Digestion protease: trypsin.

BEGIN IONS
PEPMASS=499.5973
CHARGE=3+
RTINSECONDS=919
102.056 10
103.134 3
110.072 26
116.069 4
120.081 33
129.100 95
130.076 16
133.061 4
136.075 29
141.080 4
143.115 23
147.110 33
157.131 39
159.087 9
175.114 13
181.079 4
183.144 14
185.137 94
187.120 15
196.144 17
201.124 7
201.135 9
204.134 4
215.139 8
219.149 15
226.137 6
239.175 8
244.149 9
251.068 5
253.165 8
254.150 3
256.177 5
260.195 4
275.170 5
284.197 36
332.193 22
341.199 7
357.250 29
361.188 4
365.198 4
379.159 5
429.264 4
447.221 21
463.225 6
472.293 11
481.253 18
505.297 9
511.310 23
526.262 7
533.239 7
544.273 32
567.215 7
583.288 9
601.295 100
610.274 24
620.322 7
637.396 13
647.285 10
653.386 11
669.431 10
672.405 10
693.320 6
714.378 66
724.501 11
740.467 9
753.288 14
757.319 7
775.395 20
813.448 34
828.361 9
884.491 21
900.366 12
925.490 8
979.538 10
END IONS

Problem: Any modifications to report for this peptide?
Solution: Modified: yes (oxidation on M8).

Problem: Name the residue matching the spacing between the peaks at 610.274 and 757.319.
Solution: Here the gap is 147.045, a match for methionine (M) with oxidation with its residue mass of 147.035.

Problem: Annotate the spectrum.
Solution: y(1)+ (147.11), y(2)+ (260.20), y(3)+ (357.25), y(6)+ (669.43), y(7)+ (740.47), b(4)+ (365.20), b(7)+ (610.27), b(8)+ (757.32), b(8)++ (379.16), b(9)+ (828.36), a(2)+ (129.10), Imm-H (110.07)

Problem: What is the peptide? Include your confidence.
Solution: GVHAMGGM(+15.99)AAQIPIK (confidence 0.90) or GVHAM(+15.99)GGMAAQIPIK (confidence 0.05)

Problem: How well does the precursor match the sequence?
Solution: By calculation the m/z is 499.5953, which means an error of +4.1 ppm.